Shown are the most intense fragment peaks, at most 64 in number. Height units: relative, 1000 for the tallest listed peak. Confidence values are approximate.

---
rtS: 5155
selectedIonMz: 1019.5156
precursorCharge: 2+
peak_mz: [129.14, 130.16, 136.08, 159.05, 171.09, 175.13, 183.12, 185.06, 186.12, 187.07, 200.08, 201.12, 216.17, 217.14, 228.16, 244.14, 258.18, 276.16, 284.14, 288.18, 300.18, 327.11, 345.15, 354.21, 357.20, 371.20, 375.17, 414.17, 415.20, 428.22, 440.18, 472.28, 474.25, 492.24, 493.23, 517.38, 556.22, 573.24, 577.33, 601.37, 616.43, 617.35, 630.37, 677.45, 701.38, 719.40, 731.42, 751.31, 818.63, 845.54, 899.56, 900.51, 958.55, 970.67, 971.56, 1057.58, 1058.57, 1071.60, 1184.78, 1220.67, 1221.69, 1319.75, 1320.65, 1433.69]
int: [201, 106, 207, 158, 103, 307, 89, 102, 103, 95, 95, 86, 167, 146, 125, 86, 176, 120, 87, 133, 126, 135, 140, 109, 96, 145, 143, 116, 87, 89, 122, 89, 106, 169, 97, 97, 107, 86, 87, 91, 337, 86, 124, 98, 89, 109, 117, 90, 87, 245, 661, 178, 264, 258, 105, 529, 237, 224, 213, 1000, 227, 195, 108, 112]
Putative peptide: FSAGELNVYSAPADVAAVTR
P(correct): 0.99
Modified residues: none | Mass error: -0.0 ppm | Backbone bonds with an ion: 13 of 19 | Observed mass: 2037.017 Da | Order not shown by the fragments: F1-E5, P12-A13
Peak assignments: 1220.67 = y12, 899.56 = y9, 1057.58 = y11, 616.43 = y6, 175.13 = y1, 970.67 = y10, 1058.57 = y11 isotope, 1221.69 = y12 isotope, 136.08 = imm. Y, 1319.75 = y13, 900.51 = y9 isotope, 258.18 = y2-H2O, 492.24 = b5, 375.17 = y3, 345.15 = b4-H2O, 288.18 = b3-H2O, 276.16 = y2, 731.42 = y7, 1433.69 = y14, 719.40 = b7, 1320.65 = y13 isotope, 474.25 = b5-H2O, 971.56 = y10 isotope, 517.38 = y5, 701.38 = b7-H2O, 577.33 = a6, 617.35 = y6 isotope

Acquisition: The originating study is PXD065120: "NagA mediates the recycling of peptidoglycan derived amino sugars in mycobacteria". Species: Mycolicibacterium smegmatis. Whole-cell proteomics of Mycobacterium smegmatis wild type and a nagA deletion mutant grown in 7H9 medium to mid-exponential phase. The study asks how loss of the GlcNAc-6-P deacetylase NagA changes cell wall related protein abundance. Recorded for this sample: material: whole cells; medium: Middlebrook 7H9; time: mid-exponential phase (OD600 0.8); genotype: nagA deletion mutant. Digestion protease: trypsin. For these measurements the instrument was Orbitrap Fusion. The fragment scans are low resolution (about ±0.5 m/z).